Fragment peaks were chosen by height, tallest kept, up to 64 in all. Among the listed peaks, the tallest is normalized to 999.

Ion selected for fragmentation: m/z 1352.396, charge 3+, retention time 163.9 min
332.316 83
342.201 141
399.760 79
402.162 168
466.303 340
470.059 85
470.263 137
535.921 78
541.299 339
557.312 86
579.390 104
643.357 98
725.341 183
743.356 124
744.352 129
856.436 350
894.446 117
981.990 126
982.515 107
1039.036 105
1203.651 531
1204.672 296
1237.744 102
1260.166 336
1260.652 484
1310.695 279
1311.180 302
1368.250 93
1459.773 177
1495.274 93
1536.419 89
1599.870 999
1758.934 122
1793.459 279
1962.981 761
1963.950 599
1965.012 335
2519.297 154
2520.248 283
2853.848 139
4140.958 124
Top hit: DLLQASDIPLAAIITPFAQIPAEEGYLPIVNHGASGPVR selected as M+1
Probability: 60%
Next best: DLLQASDIPLAAIITPFAQ(deam)IPAEEGYLPIVNHGASGPVR, 20%; other, 20%
Measured neutral mass: 4054.166 Da (M+1 peak)
Peak identities (first sequence): 342.201 b(3); 402.162 internal-QASD; 466.303 internal-PLAAI; 470.263 b(4); 541.299 b(5); 643.357 y(7); 725.341 b(7)-18; 743.356 b(7); 856.436 b(8); 894.446 y(9); 981.990 y(19)^2+; 1203.651 y(12); 1260.166 y(24)^2+; 1310.695 y(25)^2+; 1599.870 y(31)^2+; 1962.981 y(19); 2519.297 y(24)

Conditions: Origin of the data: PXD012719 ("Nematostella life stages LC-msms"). Derived from Nematostella vectensis. Digestion protease: trypsin. Instrument: Q Exactive; fragmentation: HCD.